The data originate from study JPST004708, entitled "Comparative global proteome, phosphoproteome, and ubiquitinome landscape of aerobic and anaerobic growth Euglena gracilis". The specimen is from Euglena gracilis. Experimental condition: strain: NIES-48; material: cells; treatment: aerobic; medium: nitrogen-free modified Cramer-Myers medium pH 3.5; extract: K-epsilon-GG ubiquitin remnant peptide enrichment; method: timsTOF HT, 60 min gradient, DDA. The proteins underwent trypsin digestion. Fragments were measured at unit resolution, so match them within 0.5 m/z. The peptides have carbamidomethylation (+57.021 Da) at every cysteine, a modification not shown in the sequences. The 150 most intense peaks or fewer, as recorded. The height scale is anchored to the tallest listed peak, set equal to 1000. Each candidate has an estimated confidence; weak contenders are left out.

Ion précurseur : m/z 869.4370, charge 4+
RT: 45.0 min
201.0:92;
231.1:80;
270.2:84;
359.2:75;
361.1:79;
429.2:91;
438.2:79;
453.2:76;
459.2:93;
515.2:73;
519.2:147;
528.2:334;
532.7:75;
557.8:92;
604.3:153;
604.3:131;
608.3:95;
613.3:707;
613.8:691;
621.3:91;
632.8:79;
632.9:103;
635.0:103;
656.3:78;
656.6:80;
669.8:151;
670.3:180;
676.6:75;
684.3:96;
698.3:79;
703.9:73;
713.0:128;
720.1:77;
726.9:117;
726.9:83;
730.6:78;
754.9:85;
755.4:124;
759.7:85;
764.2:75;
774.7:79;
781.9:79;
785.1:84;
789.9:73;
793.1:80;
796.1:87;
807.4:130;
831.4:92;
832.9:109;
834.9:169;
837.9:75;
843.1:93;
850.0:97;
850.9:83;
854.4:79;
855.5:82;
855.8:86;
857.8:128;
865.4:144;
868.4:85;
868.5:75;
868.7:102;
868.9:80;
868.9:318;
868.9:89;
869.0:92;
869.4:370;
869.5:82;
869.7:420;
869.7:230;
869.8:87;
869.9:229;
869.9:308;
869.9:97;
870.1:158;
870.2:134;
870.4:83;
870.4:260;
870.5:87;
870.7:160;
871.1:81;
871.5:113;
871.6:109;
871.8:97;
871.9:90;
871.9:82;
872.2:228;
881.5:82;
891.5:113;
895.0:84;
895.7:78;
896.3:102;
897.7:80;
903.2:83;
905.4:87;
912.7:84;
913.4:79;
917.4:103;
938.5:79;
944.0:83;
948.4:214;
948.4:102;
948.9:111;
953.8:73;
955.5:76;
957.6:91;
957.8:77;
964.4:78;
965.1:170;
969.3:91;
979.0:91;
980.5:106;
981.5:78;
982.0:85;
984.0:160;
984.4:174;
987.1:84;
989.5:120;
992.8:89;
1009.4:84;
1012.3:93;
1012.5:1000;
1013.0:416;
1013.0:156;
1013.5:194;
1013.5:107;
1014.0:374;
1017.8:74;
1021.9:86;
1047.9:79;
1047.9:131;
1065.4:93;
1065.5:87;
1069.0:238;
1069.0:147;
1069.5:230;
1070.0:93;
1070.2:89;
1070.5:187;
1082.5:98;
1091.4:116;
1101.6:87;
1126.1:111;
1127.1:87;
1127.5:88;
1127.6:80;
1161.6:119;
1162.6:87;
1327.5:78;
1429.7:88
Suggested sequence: ETEVKPGQWVAILGACGGLGHVGVQYAKAM[+15.9949]GM[+15.9949]K
Conf.: very high, 99%
Modified residues: oxidation on M30 and oxidation on M32
Molecular formula: C152H244N42O45S3
Mass error: -2.0 ppm
Matched intensity: 15%
Order taken from the database: E1-W9, I12-A15, C16-K33
Peak assignments: 948.9 y18^2+, 1126.1 y22^2+, 1161.6 y23^2+, 774.7 y23^3+, 528.2 b9^2+, 613.3 b11^2+, 726.9 b13^2+ or y13^2+, 755.4 b14^2+ or y14^2+, 984.4 b19^2+ or y19^2+, 1012.5 y20^2+ or b20^2+, 865.4 parent-H2O^4+